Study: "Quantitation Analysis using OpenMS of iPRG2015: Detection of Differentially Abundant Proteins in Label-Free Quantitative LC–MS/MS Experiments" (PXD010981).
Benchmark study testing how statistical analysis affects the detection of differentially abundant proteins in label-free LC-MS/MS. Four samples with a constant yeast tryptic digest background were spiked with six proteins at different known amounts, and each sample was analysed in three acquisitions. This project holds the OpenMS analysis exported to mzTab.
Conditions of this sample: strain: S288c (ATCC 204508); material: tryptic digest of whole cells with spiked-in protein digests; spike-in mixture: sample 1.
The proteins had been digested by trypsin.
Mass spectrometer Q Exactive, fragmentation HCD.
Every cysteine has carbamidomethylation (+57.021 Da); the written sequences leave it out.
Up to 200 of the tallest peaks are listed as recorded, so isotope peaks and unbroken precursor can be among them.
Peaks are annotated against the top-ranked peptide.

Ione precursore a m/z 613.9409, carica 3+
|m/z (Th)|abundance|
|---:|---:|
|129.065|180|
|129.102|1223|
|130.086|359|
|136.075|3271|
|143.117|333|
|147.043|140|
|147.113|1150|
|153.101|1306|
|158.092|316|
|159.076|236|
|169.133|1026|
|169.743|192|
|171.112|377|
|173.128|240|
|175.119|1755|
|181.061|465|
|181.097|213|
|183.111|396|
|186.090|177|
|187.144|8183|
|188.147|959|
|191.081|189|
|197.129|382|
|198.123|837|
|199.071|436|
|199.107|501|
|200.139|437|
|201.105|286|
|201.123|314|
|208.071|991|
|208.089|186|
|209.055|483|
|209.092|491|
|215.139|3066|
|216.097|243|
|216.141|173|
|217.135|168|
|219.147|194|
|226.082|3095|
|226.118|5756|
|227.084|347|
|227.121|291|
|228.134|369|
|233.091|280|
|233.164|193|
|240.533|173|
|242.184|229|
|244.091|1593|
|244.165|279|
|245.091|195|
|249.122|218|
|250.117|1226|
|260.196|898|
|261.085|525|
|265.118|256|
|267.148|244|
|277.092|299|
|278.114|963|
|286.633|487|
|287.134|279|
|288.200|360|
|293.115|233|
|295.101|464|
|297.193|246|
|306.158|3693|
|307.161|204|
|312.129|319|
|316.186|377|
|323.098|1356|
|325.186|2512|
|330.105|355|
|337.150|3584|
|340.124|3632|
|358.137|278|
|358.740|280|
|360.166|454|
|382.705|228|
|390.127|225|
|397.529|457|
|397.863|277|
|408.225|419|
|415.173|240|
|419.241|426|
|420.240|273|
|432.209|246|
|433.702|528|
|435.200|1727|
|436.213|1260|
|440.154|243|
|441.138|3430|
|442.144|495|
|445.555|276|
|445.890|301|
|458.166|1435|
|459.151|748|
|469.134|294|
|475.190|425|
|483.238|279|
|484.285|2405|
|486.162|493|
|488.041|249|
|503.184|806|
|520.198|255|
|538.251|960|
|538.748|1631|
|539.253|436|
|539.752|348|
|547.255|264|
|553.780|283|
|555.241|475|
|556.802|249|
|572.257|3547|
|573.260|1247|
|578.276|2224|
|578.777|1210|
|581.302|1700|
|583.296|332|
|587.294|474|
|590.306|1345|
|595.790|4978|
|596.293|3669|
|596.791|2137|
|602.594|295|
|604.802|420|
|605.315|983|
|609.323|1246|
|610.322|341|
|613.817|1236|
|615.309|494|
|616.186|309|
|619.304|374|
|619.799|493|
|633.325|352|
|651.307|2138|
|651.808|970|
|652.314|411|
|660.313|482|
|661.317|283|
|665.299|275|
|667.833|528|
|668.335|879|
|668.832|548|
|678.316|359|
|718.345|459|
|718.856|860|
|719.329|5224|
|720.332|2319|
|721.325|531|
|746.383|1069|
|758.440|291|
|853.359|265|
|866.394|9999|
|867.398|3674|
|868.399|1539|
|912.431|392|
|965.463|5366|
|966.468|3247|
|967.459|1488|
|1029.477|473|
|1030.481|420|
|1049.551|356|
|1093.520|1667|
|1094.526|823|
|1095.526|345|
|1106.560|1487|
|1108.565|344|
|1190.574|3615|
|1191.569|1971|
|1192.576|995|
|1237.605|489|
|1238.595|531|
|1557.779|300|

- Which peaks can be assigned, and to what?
  m/z 136.08: imm Y
m/z 158.09: y1-NH3
m/z 175.12: y1
m/z 198.12: int PQ-CO
m/z 200.14: int QV-CO
m/z 216.10: a2
m/z 226.08: b2-H2O
m/z 226.12: int PQ
m/z 227.08: b2-H2O M+1
m/z 227.12: int PQ M+1
m/z 228.13: int QV
m/z 244.09: b2
m/z 250.12: int NY-CO
m/z 265.12: int YE-CO
m/z 278.11: int NY
m/z 286.63: y4(2+)
m/z 287.13: y4(2+) M+1
m/z 293.12: int YE
m/z 306.16: y2
m/z 307.16: y2 M+1
m/z 325.19: int PQV
m/z 340.12: b3-H2O
m/z 358.14: b3
m/z 360.17: y5(2+)
m/z 433.70: y6(2+)
m/z 435.20: y3
m/z 483.24: y7(2+)
m/z 503.18: b4-H2O
m/z 538.75: y8-NH3(2+)
m/z 539.25: y8-NH3(2+) M+1
m/z 539.75: y8-NH3(2+) M+2
m/z 572.26: y4
m/z 573.26: y4 M+1
m/z 595.79: y9(2+)
m/z 596.29: y9(2+) M+1
m/z 596.79: y9(2+) M+2
m/z 651.31: y10-H2O(2+)
m/z 651.81: y10-H2O(2+) M+1
m/z 652.31: y10-H2O(2+) M+2
m/z 660.31: y10(2+)
m/z 719.33: y5
m/z 720.33: y5 M+1
m/z 866.39: y6
m/z 867.40: y6 M+1
m/z 868.40: y6 M+2
m/z 965.46: y7
m/z 966.47: y7 M+1
m/z 1093.52: y8
m/z 1094.53: y8 M+1
m/z 1095.53: y8 M+2
m/z 1190.57: y9
m/z 1191.57: y9 M+1
m/z 1192.58: y9 M+2

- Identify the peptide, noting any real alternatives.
    ENNYEPQVFFHEMR, almost certain